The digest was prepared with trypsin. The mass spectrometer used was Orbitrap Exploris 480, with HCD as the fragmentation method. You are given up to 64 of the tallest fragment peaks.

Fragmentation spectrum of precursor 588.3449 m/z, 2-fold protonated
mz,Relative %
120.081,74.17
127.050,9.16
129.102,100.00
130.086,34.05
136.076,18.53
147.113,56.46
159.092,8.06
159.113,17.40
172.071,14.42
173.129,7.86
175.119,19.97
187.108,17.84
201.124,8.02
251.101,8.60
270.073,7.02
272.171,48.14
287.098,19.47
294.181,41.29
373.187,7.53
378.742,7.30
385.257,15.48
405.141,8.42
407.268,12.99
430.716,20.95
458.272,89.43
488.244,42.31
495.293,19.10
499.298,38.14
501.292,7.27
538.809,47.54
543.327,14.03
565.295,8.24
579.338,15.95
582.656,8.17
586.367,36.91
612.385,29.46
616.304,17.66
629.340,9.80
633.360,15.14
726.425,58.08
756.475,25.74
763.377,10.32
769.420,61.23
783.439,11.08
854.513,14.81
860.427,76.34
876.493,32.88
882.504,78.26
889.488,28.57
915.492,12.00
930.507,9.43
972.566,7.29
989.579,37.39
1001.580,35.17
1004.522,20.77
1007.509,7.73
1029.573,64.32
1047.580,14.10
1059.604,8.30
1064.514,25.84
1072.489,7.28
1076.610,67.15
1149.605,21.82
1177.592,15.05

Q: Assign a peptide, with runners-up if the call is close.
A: VSLSRPELFK - 99%

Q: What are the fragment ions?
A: {"120.081": "immonium F", "129.102": "y1-H2O", "130.086": "y1-NH3", "147.113": "y1", "159.113": "a2", "173.129": "SL-CO internal", "187.108": "b2", "201.124": "SL internal", "294.181": "y2", "407.268": "y3", "495.293": "y8²⁺", "538.809": "y9²⁺", "543.327": "b5", "579.338": "prec-H2O²⁺", "633.360": "y5", "769.420": "b7", "854.513": "a8", "876.493": "y7", "882.504": "b8", "989.579": "y8", "1001.580": "a9", "1029.573": "b9", "1076.610": "y9"}
Probably co-isolated: VRFPESSGFGIKPVSR (3+), giving y1 175.119, y4 458.272, y5 586.367, b5 629.340, y7 756.475, b8 860.427, b10 1064.514